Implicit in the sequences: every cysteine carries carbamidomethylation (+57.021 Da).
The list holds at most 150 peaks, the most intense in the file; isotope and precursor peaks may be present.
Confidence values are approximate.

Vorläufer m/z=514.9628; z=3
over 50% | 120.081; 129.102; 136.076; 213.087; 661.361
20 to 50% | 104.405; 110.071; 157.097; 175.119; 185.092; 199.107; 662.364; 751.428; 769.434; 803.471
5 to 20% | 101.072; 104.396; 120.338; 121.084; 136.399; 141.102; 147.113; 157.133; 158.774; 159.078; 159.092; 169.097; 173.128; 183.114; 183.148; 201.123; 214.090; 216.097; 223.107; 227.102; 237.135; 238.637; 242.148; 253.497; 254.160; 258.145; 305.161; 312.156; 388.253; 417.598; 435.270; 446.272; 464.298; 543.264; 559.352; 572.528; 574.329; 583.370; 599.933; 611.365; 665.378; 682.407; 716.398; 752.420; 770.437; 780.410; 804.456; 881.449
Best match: PRPIFASISQSALR - 0.99
Monoisotopic mass: 1541.8678 Da
Mass error: -0.8 ppm
Explained intensity: 35%
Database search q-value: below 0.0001
Protein match: Alanine racemase (alr_2, A0ABR4RC18)
Measured neutral mass: 1541.867 Da
Residues whose order the peaks leave open: P1-R2, P3-I4, S11-L13
Peak identities:
mz,ion
101.072,Q immonium
120.081,F immonium
121.084,F immonium M+1
175.119,y1
237.135,b2-NH3
254.160,b2
446.272,y4
464.298,b4
574.329,y5
583.370,a5
611.365,b5
661.361,y6
662.364,y6 M+1
665.378,b6-NH3
682.407,b6
751.428,b7-H2O
769.434,b7
770.437,b7 M+1

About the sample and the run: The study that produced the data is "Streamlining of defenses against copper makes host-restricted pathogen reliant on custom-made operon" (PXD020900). Material from Bordetella bronchiseptica was analysed. The sample: material: cells; medium: Stainer-Scholte medium. enzyme=trypsin. Analysis was carried out on Q Exactive.